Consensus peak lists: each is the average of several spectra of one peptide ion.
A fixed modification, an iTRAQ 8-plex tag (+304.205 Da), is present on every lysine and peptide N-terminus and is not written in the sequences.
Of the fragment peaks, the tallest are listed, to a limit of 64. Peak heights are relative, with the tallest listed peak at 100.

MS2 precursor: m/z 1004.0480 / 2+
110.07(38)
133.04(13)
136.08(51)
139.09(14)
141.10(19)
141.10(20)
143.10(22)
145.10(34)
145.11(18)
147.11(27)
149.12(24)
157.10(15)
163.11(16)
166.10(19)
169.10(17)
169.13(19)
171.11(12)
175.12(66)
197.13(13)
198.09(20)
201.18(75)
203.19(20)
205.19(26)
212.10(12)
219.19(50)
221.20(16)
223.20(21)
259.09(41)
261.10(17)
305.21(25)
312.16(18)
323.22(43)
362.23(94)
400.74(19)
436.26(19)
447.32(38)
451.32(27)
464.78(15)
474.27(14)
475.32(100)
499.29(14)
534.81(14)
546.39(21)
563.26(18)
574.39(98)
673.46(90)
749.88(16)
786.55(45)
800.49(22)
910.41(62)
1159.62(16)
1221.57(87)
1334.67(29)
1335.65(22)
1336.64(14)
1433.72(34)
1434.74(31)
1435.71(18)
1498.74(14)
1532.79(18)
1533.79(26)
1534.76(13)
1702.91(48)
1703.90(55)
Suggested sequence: GLVVIPVDFAEQMER
Posterior probability: 99%
Runners-up: -
Elemental formula: C83[13C]7H147N22[15N]O26S
Calculated mass: 2006.0814 Da
Intensity explained: 49%
Protein match: Probable multidrug ABC transporter permease YbhS (ybhS, P0AFQ2)
Residues the ladder does not order: P6-D8, F9-E11, Q12-E14
Assignments: 475.32 b2, 574.39 b3, 362.23 b1, 673.46 b4, 1221.57 y10, 175.12 y1, 910.41 y7, 786.55 b5, 447.32 a2, 1433.72 y12, 1434.74 y12 M+1, 1334.67 y11, 1533.79 y13 M+1, 305.21 cleaved tag, 1335.65 y11 M+1, 546.39 a3, 169.13 internal-PV-CO, 563.26 y4, 312.16 internal-PVD, 1532.79 y13, 1336.64 y11 M+2, 197.13 internal-PV

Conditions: Sampled organism(s): Escherichia coli. Ions fragmented via HCD.